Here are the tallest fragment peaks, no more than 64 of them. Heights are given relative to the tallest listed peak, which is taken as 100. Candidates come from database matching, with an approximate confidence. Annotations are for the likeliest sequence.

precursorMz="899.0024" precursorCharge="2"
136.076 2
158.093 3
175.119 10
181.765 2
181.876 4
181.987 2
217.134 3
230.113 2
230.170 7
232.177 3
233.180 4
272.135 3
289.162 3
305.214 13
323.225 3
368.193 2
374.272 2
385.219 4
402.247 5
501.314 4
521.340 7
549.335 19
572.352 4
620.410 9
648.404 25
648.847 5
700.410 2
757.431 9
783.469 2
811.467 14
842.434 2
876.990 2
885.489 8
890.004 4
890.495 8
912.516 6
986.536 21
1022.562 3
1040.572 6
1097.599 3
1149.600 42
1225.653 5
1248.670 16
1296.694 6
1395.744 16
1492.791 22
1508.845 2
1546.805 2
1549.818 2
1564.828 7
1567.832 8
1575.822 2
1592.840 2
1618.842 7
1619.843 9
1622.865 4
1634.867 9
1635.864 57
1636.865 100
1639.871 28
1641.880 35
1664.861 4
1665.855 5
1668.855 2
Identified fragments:
175.12 y1 +R
289.16 y2 +N
402.25 y3 +L
501.31 y4 +V
572.35 y5 +A
700.41 y6 +Q
757.43 y7 +G
885.49 y8 +Q
986.54 y9 +T
1149.60 y10 +Y
1248.67 y11 +V
549.34 b2 +(tmtpro)-PF
648.40 b3 +V
811.47 b4 +Y
912.52 b5 +T
1040.57 b6 +Q
1097.60 b7 +G
1225.65 b8 +Q
1296.69 b9 +A
1508.85 b11 +VL
158.09 y1-NH3
272.14 y2-NH3
385.22 y3-NH3
1022.56 b6-H2O
374.27 a1
521.34 a2
620.41 a3
783.47 a4
890.00 precursor-H2O^2
890.50 precursor-NH3^2
230.11 int(TQ)
136.08 imm. Y
305.21 intact tag
Best match: (tmtpro)-PFVYTQGQAVLNR (firm)
Modifications: a TMTpro tag on the N-terminus
Molecular formula: C76[13C]7H130N20[15N]2O22
Calculated monoisotopic mass: 1795.9906 Da
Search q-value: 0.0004
From protein: Aminopeptidase B (Rnpep, Q8VCT3)
Residues: 164-176
Organism: Mus musculus
Order taken from the database: P1-F2

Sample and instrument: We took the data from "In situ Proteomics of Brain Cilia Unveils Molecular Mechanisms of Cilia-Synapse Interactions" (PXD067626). Sample source (organism): Mus musculus. Experimental condition: extract: streptavidin-enriched biotinylated proteins; fraction: fraction 11. Peptides were produced with trypsin as the protease. Fragmentation: HCD.